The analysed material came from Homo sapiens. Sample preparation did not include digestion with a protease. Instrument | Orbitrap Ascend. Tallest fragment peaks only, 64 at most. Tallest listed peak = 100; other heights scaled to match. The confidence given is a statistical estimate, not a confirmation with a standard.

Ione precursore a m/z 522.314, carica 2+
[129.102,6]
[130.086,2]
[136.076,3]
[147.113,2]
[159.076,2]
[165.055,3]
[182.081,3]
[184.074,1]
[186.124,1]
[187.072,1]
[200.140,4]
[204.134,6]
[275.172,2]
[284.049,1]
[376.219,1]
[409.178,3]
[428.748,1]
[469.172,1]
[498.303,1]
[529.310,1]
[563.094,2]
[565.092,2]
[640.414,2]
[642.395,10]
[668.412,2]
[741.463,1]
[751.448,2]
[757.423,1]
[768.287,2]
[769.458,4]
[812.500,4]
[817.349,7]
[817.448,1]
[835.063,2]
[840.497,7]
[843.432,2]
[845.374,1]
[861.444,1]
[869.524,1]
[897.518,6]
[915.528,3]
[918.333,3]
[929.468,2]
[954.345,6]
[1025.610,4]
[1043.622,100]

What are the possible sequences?
ILRDGITAGK
Conf.: almost certain, 99%

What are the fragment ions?
| m/z | ion |
|---|---|
| 147.11 | y1 |
| 204.13 | y2 |
| 275.17 | y3 |
| 376.22 | y4 |
| 817.45 | y8 |
| 498.30 | b4 |
| 668.41 | b6 |
| 769.46 | b7 |
| 840.50 | b8 |
| 897.52 | b9 |
| 129.10 | y1-18 |
| 130.09 | y1-17 |
| 186.12 | y2-18 |
| 751.45 | b7-18 |
| 640.41 | a6 |
| 741.46 | a7 |
| 812.50 | a8 |
| 869.52 | a9 |
| 1043.62 | parent |

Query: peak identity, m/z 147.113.
At m/z 147.113: y1, corresponding to the last residue (K), charge 1+.

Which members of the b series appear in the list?
b4, b6, b7, b8 and b9.

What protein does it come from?
Butyrophilin subfamily 3 member A1 (BTN3A1, O00481), residues 99 to 108; number of other genes with the same peptide: 2.